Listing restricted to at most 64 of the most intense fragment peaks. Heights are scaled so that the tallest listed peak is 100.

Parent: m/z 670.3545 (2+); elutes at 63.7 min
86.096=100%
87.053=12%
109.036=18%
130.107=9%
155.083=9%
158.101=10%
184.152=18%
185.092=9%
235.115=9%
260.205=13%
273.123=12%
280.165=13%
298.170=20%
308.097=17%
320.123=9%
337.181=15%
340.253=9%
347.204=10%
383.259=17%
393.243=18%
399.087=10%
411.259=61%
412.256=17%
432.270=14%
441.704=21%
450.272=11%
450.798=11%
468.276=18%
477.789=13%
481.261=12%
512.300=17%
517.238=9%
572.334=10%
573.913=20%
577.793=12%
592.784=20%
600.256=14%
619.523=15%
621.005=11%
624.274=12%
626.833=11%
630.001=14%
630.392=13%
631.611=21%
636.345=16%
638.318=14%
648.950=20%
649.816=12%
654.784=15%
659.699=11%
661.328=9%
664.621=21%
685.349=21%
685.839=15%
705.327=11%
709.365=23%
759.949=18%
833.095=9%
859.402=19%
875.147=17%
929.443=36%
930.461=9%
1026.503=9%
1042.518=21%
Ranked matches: {"SPLLGYNYSLGR": 0.99}
Calculated monoisotopic mass: 1338.6932 Da | Precursor mass error: +0.9 ppm | Precursor neutral mass: 1338.694 Da | Order not fixed by the main ion series: N7-R12
Peak annotations:
| m/z | ion |
|---|---|
| 86.096 | imm. L/I |
| 87.053 | imm. N |
| 185.092 | b2 |
| 280.165 | b3-H2O |
| 298.170 | b3 |
| 393.243 | b4-H2O |
| 411.259 | b4 |
| 450.272 | b5-H2O |
| 468.276 | b5 |
| 626.833 | y11²⁺ |
| 709.365 | y6 |
| 929.443 | y8 |
| 1042.518 | y9 |

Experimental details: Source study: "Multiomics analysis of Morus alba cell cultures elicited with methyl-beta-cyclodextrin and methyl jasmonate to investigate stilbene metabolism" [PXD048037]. This one is from Morus alba. Proteolytic enzyme: trypsin. Instrument = 6550 iFunnel Q-TOF LC/MS; fragmentation = CID.